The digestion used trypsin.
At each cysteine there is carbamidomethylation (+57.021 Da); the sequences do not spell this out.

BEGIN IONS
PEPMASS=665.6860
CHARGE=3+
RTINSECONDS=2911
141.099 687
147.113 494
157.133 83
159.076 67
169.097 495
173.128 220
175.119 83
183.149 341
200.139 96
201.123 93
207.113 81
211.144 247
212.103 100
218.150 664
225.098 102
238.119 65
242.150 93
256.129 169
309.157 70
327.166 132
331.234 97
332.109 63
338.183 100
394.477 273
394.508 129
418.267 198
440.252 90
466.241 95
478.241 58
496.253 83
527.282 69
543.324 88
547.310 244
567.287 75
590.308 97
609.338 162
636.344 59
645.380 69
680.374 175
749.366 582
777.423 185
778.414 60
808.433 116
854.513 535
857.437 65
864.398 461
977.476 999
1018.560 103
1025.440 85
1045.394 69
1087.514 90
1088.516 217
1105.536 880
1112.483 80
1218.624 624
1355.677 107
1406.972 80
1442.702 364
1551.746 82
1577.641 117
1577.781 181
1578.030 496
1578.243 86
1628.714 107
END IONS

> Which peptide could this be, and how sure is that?
IPASAISHLQLDSDESIAK
Chance of being right: 99%
Next best: none close

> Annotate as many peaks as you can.
977.48 (y9); 1105.54 (y10); 218.15 (y2); 1218.62 (y11); 749.37 (y7); 169.10 (internal-PA); 147.11 (y1); 864.40 (y8); 1442.70 (y13); 183.15 (a2); 211.14 (b2); 547.31 (y5); 1088.52 (y10-NH3); 418.27 (y4); 777.42 (b8); 1577.78 (b15); 256.13 (internal-PAS); 327.17 (internal-PASA); 1355.68 (y12); 1018.56 (b10); 225.10 (internal-SH); 338.18 (internal-ISH); 331.23 (y3); 200.14 (y2-H2O); 466.24 (internal-SHLQ); 201.12 (y2-NH3); 242.15 (internal-LQ); 440.25 (b5); 1087.51 (y10-H2O); 527.28 (internal-PASAIS); 159.08 (internal-AS); 238.12 (internal-PAS-H2O); 857.44 (y16 2+); 332.11 (internal-SDE)

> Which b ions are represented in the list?
b2, b5, b8, b10 and b15.

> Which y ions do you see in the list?
y1, y2, y3, y4, y5, y7, y8, y9, y10, y11, y12, y13 and y16.

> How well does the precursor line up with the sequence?
Expected m/z 665.6846; deviation +2.1 ppm.